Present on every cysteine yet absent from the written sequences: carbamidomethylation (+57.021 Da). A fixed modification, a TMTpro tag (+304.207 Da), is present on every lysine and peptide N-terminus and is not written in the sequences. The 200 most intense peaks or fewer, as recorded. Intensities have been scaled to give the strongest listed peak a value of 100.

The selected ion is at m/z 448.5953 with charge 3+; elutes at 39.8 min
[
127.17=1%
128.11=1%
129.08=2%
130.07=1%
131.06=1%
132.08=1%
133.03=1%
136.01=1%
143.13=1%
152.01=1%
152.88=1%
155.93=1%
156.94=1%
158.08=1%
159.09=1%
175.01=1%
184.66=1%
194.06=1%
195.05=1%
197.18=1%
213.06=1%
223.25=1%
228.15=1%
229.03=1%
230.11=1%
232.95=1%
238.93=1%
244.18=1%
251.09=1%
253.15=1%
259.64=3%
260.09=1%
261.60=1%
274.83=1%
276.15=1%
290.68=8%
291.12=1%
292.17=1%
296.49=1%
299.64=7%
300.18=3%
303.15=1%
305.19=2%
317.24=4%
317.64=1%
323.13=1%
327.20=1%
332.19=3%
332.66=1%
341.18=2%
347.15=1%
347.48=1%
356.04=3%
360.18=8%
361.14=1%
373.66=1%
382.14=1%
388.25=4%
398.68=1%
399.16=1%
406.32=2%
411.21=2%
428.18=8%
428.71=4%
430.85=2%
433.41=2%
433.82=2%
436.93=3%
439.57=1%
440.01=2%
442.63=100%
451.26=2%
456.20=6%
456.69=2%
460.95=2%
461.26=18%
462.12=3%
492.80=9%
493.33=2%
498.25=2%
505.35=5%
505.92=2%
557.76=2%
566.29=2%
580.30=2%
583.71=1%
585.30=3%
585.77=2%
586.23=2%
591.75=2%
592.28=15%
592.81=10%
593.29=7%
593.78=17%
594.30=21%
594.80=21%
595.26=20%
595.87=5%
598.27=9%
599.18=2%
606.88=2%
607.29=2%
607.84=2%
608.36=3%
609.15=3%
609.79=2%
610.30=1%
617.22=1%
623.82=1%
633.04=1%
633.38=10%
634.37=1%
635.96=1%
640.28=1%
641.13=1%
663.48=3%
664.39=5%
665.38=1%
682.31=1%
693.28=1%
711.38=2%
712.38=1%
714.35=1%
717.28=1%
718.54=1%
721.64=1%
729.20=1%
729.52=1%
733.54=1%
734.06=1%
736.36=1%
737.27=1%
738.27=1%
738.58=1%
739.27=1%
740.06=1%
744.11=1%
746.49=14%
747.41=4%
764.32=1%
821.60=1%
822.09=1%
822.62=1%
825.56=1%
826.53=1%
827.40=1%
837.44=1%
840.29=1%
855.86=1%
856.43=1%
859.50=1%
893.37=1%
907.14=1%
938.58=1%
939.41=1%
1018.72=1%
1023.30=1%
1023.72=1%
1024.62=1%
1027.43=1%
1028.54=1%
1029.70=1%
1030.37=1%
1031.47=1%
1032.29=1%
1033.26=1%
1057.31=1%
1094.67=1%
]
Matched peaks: 360.18 -> y4, 461.26 -> y5, 598.27 -> y6, 299.64 -> y6++, 711.38 -> y7, 505.35 -> b2, 633.38 -> b3, 746.49 -> b4, 492.80 -> b6++, 585.30 -> b9++, 290.68 -> y6-H2O++, 411.21 -> y8-H2O++, 361.14 -> y4 M+1, 462.12 -> y5 M+1, 599.18 -> y6 M+1, 634.37 -> b3 M+1, 712.38 -> y7 M+1, 747.41 -> b4 M+1
First choice: TVQLHTGGAR
Estimated confidence: very strong, 99%
Not ruled out: none in contention
PTMs: only the fixed ones
Error: -0.1 ppm
Share of listed intensity explained: 23%
Backbone bonds with an ion: 6 of 9
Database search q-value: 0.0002
From protein: 5-oxoprolinase (KY5_1131c, A0A291Q354)
Residues: 625-634
Protein's organism: Streptomyces formicae
Neutral mass: 1342.764 Da

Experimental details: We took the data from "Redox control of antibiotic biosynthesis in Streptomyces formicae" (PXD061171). Sample organism: Streptomyces formicae. The study examines how the formicamycin biosynthetic gene cluster in Streptomyces formicae is regulated by its pathway-specific regulators, including the redox-sensitive MarR-family repressor ForJ. Whole-cell proteomics compared wild type with a forJ deletion mutant grown on solid medium, using TMT16plex multiplexing with high-pH reversed-phase fractionation. Recorded for this sample: material: whole-cell biomass; medium: SFM agar; time: 5 days growth. Protease for the digest: trypsin. Acquisition details: instrument Orbitrap Eclipse, fragmentation CID. Fragment m/z values are accurate only to about 0.5.